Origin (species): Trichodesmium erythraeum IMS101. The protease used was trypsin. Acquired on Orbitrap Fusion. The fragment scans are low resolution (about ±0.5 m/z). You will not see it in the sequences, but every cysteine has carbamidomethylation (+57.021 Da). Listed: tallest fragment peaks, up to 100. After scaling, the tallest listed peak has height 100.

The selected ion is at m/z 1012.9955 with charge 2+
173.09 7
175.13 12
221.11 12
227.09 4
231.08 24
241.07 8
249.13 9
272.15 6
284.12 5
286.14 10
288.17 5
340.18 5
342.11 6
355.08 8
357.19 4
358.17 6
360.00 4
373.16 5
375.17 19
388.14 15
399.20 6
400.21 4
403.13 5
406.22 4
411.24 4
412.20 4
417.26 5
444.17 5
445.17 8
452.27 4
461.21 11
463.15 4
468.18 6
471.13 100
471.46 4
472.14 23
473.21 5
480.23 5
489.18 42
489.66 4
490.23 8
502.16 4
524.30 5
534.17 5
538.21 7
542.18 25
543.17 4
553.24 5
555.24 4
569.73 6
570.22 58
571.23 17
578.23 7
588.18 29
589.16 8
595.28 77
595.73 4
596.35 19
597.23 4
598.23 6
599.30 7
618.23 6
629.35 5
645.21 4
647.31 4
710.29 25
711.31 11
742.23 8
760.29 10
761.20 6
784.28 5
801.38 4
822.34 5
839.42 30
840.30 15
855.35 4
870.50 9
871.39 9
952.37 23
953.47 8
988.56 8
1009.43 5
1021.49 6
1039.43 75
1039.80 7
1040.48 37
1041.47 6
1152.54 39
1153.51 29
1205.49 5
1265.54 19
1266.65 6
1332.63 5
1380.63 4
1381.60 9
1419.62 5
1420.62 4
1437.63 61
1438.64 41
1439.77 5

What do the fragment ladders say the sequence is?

The neutral mass is 2023.976 Da for the 2+ precursor at m/z 1012.9955.

y ions in order from the C-terminus, measured from water plus a proton (19.018):
y1 175.13: +156.11 = R
y2 288.17: +113.04 = L/I
y3 375.17: +87.00 = S
y4 538.21: +163.04 = Y
y5 595.28: +57.07 = G
y6 710.29: +115.01 = D
y7 839.42: +129.13 = E
y8 952.37: +112.95 = L/I
y9 1039.43: +87.06 = S
y10 1152.54: +113.11 = L/I
y11 1265.54: +113.00 = L/I
y12 1380.63: +115.09 = D
y13 1437.63: +57.00 = G
End of the y ladder to MH+: 587.35 = a stretch of undetermined residues

The b ions, taken from the N-terminus, build up from a proton (1.007):
b 241.07: +240.06 = a stretch of undetermined residues
b 388.14: +147.07 = F
b 489.18: +101.04 = T
b 588.18: +99.00 = V
b 645.21: +57.03 = G
b 760.29: +115.08 = D

Putting the steps together: [240.06 Da]FTVGDLLSLEDGYSLR. This is not a full sequence. L stands for leucine or isoleucine, which have the same mass.

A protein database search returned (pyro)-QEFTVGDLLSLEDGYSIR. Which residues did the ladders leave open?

(pyro)-QE accounts for the 240.06 gap (calc. 240.075).
Total: 2023.974 Da calculated, 2023.976 Da from the precursor.

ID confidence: 99%
Ion assignments:
m/z 175.13: y1
m/z 241.07: b2
m/z 288.17: y2
m/z 357.19: y3-H2O
m/z 358.17: y3-NH3
m/z 375.17: y3
m/z 388.14: b3
m/z 461.21: a4
m/z 471.13: b4-H2O
m/z 489.18: b4
m/z 538.21: y4
m/z 570.22: b5-H2O
m/z 578.23: y5-NH3
m/z 588.18: b5
m/z 589.16: b5 iso1
m/z 595.28: y5
m/z 645.21: b6
m/z 710.29: y6
m/z 711.31: y6 iso1
m/z 742.23: b7-H2O
m/z 760.29: b7
m/z 761.20: b7 iso1
m/z 822.34: y7-NH3
m/z 839.42: y7
m/z 840.30: y7 iso1
m/z 855.35: b8-H2O
m/z 952.37: y8
m/z 953.47: y8 iso1
m/z 1021.49: y9-H2O
m/z 1039.43: y9
m/z 1152.54: y10
m/z 1153.51: y10 iso1
m/z 1265.54: y11
m/z 1266.65: y11 iso1
m/z 1380.63: y12
m/z 1419.62: y13-H2O
m/z 1437.63: y13
m/z 1438.64: y13 iso1